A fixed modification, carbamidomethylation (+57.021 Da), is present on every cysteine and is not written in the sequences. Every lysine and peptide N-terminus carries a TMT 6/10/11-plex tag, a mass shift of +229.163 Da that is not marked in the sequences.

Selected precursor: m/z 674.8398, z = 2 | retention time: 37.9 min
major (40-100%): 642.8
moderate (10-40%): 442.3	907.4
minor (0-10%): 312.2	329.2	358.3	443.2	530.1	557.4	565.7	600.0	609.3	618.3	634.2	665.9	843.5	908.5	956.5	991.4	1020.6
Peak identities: y3 +PGR 329.2, y4 +I 442.3, b1 +Q 358.3, b6 907.4, b7 +I 1020.6, precursor-H2O^2+ 665.9, y4 isotope 443.2, b6 isotope 908.5
Best candidate: QASM(ox)EDIPGR (probable)
Mods: oxidation on M4; Elemental formula: C52[13C]4H94N15[15N]O20S; Monoisotopic mass: 1347.6656 Da; Matched intensity: 28%; Bonds covered: 3 of 9; From protein: Latexin (LXN, Q9BS40); Residues whose order the peaks leave open: A2-D6, P8-R10

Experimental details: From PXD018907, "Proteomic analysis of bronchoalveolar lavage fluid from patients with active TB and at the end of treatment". This sample is of Homo sapiens origin. Exploratory study of the host proteome in bronchoalveolar lavage fluid supernatant from tuberculosis patients, comparing active pretreatment TB cases with clinically cured patients at the end of standard 6-month therapy (one of whom later relapsed). All ten patient samples were multiplexed in a single TMT 10-plex set and fractionated into 10 fractions before LC-MS. The sample: material: bronchoalveolar lavage fluid supernatant; mixed groups: active TB pretreatment and end of treatment in one TMT set; extract: albumin and IgG depleted, C18 StageTip fractionated peptides; fraction: fraction 1. Proteins were cut into peptides with trypsin. The instrument in this experiment was Orbitrap Fusion Lumos; ions were fragmented by CID. The fragment scans are low resolution (about ±0.5 m/z).